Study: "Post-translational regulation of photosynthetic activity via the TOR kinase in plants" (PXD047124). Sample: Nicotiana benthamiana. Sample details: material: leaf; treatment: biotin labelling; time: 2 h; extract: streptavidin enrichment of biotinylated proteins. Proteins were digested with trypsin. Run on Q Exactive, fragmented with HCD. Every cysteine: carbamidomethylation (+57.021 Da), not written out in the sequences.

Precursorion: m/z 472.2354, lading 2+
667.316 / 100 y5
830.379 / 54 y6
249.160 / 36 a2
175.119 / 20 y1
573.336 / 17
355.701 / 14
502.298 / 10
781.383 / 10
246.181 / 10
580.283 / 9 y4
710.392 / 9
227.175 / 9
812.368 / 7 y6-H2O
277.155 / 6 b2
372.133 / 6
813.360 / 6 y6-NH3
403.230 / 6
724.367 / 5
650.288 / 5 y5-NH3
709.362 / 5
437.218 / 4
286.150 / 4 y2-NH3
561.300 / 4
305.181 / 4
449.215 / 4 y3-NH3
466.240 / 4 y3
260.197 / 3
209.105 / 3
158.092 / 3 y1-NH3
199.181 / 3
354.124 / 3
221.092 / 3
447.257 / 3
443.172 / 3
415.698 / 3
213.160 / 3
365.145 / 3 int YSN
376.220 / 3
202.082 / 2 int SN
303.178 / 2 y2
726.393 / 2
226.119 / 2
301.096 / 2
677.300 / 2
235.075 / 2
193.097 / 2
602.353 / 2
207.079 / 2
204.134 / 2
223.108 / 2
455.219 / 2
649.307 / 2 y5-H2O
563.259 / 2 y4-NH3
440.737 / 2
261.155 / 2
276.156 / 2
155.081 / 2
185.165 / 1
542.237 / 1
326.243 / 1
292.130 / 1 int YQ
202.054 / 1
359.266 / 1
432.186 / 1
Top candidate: IYSNYQR (99%)
PTMs: none
Elemental formula: C42H62N12O13
Monoisotopic mass: 942.4559 Da
Precursor mass error: +0.3 ppm
Matched intensity: 60%
Cleavages seen: 6 of 6
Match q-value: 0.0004
Protein match: Small ribosomal subunit protein uS8c (rps8, Q3C1M0)
Order not fixed by the main ion series: none